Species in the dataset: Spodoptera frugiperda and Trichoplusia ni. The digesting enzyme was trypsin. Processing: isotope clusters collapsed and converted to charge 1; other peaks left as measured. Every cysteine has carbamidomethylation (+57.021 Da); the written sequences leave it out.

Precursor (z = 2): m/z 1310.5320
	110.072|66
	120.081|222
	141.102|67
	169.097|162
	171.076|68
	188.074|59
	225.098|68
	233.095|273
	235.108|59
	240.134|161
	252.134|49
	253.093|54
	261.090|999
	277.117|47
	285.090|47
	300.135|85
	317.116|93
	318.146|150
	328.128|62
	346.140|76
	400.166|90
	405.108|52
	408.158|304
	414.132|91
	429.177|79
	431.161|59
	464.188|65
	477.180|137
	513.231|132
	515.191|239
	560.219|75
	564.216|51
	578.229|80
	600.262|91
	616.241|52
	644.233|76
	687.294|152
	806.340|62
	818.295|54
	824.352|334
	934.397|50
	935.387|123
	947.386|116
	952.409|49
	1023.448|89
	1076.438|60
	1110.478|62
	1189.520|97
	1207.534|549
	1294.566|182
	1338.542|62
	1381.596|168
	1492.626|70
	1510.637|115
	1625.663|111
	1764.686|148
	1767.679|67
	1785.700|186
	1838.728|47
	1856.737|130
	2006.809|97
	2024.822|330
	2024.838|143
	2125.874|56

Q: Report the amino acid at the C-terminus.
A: L/I, leucine or isoleucine.

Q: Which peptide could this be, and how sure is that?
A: MEFSTPAACDESSPSAQHSSHDEL
Reliability: very strong

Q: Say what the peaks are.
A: 110.072 imm. H; 120.081 imm. F; 141.102 int PA-CO; 169.097 int PA; 225.098 int HS; 233.095 a2; 235.108 int FS; 240.134 int PAA; 253.093 int HD; 261.090 b2; 277.117 int EF; 400.166 int PAAC; 405.108 int CDE; 408.158 b3; 477.180 b4-H2O; 513.231 y4; 515.191 int PAACD; 578.229 b5-H2O; 600.262 y5; 644.233 int PAACDE; 687.294 y6; 806.340 y7-H2O; 824.352 y7; 934.397 y8-H2O; 935.387 y8-NH3; 952.409 y8; 1023.448 y9; 1110.478 y10; 1189.520 y11-H2O; 1207.534 y11; 1294.566 y12; 1381.596 y13; 1492.626 y14-H2O; 1510.637 y14; 1625.663 y15; 1767.679 y16-H2O; 1785.700 y16; 1838.728 y17-H2O; 1856.737 y17; 2006.809 y19-H2O; 2024.822 y19; 2125.874 y20

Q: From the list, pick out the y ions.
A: y4, y5, y6, y7, y8, y9, y10, y11, y12, y13, y14, y15, y16, y17, y19 and y20.

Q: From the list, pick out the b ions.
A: b2 and b3.

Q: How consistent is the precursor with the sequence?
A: Calculated m/z 1310.5318 implies an error of +0.2 ppm.